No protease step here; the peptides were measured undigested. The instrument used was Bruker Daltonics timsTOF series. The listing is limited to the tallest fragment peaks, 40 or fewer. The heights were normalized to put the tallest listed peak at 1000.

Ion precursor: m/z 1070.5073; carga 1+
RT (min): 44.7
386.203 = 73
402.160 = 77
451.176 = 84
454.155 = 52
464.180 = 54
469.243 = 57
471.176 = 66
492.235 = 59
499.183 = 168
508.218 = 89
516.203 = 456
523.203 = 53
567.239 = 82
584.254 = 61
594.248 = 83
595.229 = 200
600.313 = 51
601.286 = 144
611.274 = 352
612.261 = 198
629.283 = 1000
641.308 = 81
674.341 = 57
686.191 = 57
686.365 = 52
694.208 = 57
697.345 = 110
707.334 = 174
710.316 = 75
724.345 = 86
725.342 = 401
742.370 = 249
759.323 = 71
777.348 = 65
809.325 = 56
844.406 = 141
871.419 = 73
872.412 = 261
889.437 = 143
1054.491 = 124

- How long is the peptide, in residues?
  Peptide length = 9 residues.

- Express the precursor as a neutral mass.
  Evaluating 1 × (m/z − 1.00728) gives 1069.500 Da.

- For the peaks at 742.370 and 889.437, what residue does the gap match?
  It works out to 147.067, which fits phenylalanine (F) (residue mass 147.068).

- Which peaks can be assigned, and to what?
  402.160  b4+
516.203  b5+ +N
629.283  b6+ +I
742.370  b7+ +L
889.437  b8+ +F
611.274  b6-H2O+
612.261  b6-NH3+
725.342  b7-NH3+
871.419  b8-H2O+
872.412  b8-NH3+
601.286  a6+

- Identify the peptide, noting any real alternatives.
  NTDANILFY, near certain

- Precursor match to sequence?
  Error -7.5 ppm vs. calculated m/z 1070.5153.

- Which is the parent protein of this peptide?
  Glycosyltransferase 8 domain-containing protein 2 (GLT8D2, Q9H1C3), residues 75 to 83.

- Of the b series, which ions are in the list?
  b4, b5, b6, b7 and b8.

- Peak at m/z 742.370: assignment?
  m/z 742.370, ion b7+, the first 7 residues (NTDANIL), charge 1+.